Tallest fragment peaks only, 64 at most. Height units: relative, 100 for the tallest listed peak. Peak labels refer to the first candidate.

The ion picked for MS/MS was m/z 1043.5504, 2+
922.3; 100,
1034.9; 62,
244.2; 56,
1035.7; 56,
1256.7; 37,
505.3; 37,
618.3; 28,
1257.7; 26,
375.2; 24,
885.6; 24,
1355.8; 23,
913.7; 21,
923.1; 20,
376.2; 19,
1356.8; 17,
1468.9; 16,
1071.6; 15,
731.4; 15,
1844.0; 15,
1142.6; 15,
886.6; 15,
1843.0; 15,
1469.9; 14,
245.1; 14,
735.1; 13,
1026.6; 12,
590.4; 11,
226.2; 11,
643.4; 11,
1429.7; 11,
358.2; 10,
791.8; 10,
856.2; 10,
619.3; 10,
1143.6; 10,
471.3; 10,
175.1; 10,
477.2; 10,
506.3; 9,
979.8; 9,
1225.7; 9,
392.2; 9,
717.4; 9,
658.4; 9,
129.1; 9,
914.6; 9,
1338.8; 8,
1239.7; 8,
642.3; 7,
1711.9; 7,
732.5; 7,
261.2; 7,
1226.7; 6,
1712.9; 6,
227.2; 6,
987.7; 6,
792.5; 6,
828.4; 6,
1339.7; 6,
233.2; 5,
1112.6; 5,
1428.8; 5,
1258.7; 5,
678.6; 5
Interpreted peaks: y2 244.2; y5 643.4; y7 885.6; y9 1071.6; y10 1142.6; y11 1256.7; y12 1355.8; y12 2+ 678.6; y13 1468.9; y13 2+ 735.1; y14 2+ 791.8; y15 2+ 856.2; y16 2+ 913.7; b2 261.2; b3 376.2; b4 505.3; b5 618.3; b6 731.4; b16 1843.0; b16 2+ 922.3; y1-H2O 129.1; y2-H2O 226.2; y11-NH3 1239.7; y12-NH3 1338.8; b3-H2O 358.2; a2 233.2; a4 477.2; a5 590.4; precursor-H2O 2+ 1034.9; b4 iso1 506.3; b5 iso1 619.3; b6 iso1 732.5; y7 iso1 886.6; y10 iso1 1143.6; y11 iso1 1257.7; y12-NH3 iso1 1339.7; y12 iso1 1356.8; y13 iso1 1469.9; b16 iso1 1844.0
Peptide matches:
1) IFDEILVNAADNKQRDPK	0.99
PTMs: none
Monoisotopic mass: 2085.0855 Da
Explained intensity: 73%
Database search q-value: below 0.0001
Source protein: DNA topoisomerase 2-alpha (TOP2A, P11388)
Protein positions: 84-101
Precursor neutral mass: 2085.086 Da
Residues the ladder does not order: I1-F2, A10-D11, N12-K13, Q14-D16, P17-K18

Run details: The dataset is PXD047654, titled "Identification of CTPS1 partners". Sampled organism(s): Homo sapiens. The sample: strain: HEK293T; material: cells; extract: GFP-Trap immunoprecipitate, on-bead tryptic digest. The digesting enzyme was trypsin. Measured on Orbitrap Fusion (HCD). The fragment scans are low resolution (about ±0.5 m/z).